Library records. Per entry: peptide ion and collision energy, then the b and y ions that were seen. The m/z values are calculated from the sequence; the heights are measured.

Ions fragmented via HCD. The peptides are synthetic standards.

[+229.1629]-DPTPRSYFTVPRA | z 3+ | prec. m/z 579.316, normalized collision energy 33
272.166 1 y5^2
343.209 5 y3
345.197 100 b1
398.729 6 b5^2
442.250 3 b2
523.777 2 b7^2
543.298 21 b3
597.311 7 b8^2
647.835 11 b9^2
690.393 6 y6
696.375 88 y12^2
697.369 27 b10^2
853.457 3 y7
940.489 5 y8

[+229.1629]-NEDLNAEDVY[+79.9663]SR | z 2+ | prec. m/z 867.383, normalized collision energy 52
175.119 52 y1
262.151 18 y2
344.213 34 b1
473.256 23 b2
505.181 6 y3
588.283 100 b3
604.249 22 y4
701.367 14 b4
719.276 3 y5
815.410 15 b5
886.447 2 b6
919.356 1 y7
1130.516 1 b8

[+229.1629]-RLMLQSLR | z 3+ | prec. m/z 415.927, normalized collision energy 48
175.119 100 y1
193.639 45 b1^2
250.181 10 b2^2
288.203 13 y2
315.702 20 b3^2
372.244 10 b4^2
375.235 26 y3
386.271 9 b1
436.273 11 b5^2
499.355 4 b2
503.294 20 y4
616.378 13 y5
630.396 7 b3
743.480 4 b4
747.418 6 y6
860.502 3 y7
871.539 1 b5

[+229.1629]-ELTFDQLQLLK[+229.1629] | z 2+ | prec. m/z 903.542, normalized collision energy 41
359.213 100 b1
376.276 65 y1
472.297 49 b2
489.360 38 y2
573.345 43 b3
602.444 25 y3
720.413 16 b4
730.502 17 y4
835.440 82 b5
843.586 9 y5
963.498 43 b6
971.645 8 y6
1076.583 18 b7
1086.672 4 y7
1204.641 16 b8
1233.740 3 y8
1317.725 4 b9
1334.788 2 y9
1430.809 1 b10
1447.872 2 y10

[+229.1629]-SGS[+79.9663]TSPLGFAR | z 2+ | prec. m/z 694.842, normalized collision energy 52
175.119 100 y1
246.156 15 y2
317.202 34 b1
374.224 27 b2
393.224 6 y3
450.246 13 y4
563.330 3 y5
660.383 12 y6
747.415 5 y7
848.462 2 y8

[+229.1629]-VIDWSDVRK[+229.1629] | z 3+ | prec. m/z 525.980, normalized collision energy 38
316.226 100 y3^2
329.239 9 b1
373.740 2 y4^2
376.276 11 y1
442.323 5 b2
510.295 24 y6^2
557.350 24 b3
567.809 2 y7^2
600.832 2 b8^2
624.351 4 y8^2
743.429 3 b4
830.461 2 b5
945.488 25 b6

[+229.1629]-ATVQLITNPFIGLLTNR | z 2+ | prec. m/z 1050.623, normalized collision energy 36
175.119 14 y1
301.207 42 b1
402.255 68 b2
501.323 55 b3
629.382 100 b4
673.399 17 y6
742.466 91 b5
855.550 49 b6
956.598 31 b7
1030.604 55 y9
1070.641 38 b8
1144.647 34 y10
1245.695 77 y11
1358.779 59 y12
1471.863 37 y13
1599.922 17 y14
1800.038 18 y16

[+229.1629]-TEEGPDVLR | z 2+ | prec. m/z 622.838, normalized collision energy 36
175.119 47 y1
288.203 5 y2
331.218 9 b1
387.271 63 y3
460.260 19 b2
589.303 26 b3
599.351 5 y5
646.325 21 b4
656.373 33 y6
785.415 12 y7
858.404 100 b6
914.458 9 y8
957.473 23 b7
1070.557 14 b8

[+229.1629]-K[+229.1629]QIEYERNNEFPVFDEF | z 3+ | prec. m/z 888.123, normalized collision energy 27
166.086 22 y1
294.218 3 b1^2
295.129 13 y2
358.247 6 b2^2
410.156 10 y3
414.789 8 b3^2
479.310 16 b4^2
557.224 14 y4
560.842 3 b5^2
587.428 3 b1
625.363 8 b6^2
715.487 2 b2
753.345 38 y6
760.435 5 b8^2
817.457 8 b9^2
881.978 68 b10^2
900.414 8 y7
955.512 100 b11^2
957.613 2 b4
1004.039 14 b12^2
1053.573 73 b13^2
1127.107 24 b14^2
1184.620 33 b15^2
1249.142 11 b16^2

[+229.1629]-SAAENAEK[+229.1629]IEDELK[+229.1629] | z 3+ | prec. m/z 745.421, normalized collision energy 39
317.202 60 b1
376.276 100 y1
388.239 61 b2
459.276 45 b3
489.360 56 y2
588.319 52 b4
618.402 95 y3
630.353 74 b8^2
666.911 29 y7^2
686.895 23 b9^2
702.362 46 b5
731.432 11 y8^2
733.429 37 y4
751.417 23 b10^2
766.950 9 y9^2
773.399 24 b6
808.930 76 b11^2
823.972 12 y10^2
862.472 39 y5
873.452 30 b12^2
888.493 7 y11^2
902.442 31 b7
924.012 12 y12^2
929.994 11 b13^2
959.530 13 y13^2
975.556 24 y6

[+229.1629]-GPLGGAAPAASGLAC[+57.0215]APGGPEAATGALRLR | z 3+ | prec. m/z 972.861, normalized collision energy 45
175.119 13 y1
287.192 13 b1
288.203 4 y2
384.244 2 b2
393.751 1 y7^2
444.304 1 y3
464.788 4 y9^2
497.328 7 b3
554.350 8 b4
577.836 2 y11^2
611.371 29 b5
634.857 1 y13^2
682.409 58 b6
685.447 2 y6
753.446 100 b7
786.494 2 y7
850.498 3 b8
857.532 2 y8
921.536 15 b9
928.569 4 y9
992.573 8 b10
1079.605 6 b11
1136.626 15 b12
1154.664 1 y11
1211.686 1 y12
1249.710 3 b13
1268.707 2 y13
1320.747 2 b14
1365.760 5 y14
1436.797 1 y15

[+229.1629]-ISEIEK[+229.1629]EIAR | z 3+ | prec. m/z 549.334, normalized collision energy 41
175.119 100 y1
246.156 11 y2
343.254 31 b1
359.240 33 y3
423.274 25 y5^2
430.286 15 b2
487.795 5 y6^2
488.283 10 y4
544.337 23 y7^2
559.329 57 b3
579.860 42 b6^2
608.859 8 y8^2
644.382 91 b7^2
652.375 54 y9^2
672.413 23 b4
700.924 23 b8^2
736.442 32 b9^2
801.456 20 b5
845.541 3 y5
974.583 5 y6
1087.667 4 y7
1216.710 3 y8
1287.756 3 b7
1303.742 9 y9

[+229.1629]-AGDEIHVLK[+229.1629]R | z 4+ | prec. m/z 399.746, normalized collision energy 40
175.119 36 y1
266.692 2 y2^2
294.534 11 y5^3
301.207 11 b1
323.234 12 y3^2
358.229 14 b2
372.768 32 y4^2
426.724 1 b6^2
441.298 23 y5^2
473.256 100 b3
497.840 3 y6^2
562.361 1 y7^2
602.298 40 b4
645.461 3 y3
648.385 1 y9^2
715.382 6 b5
744.529 3 y4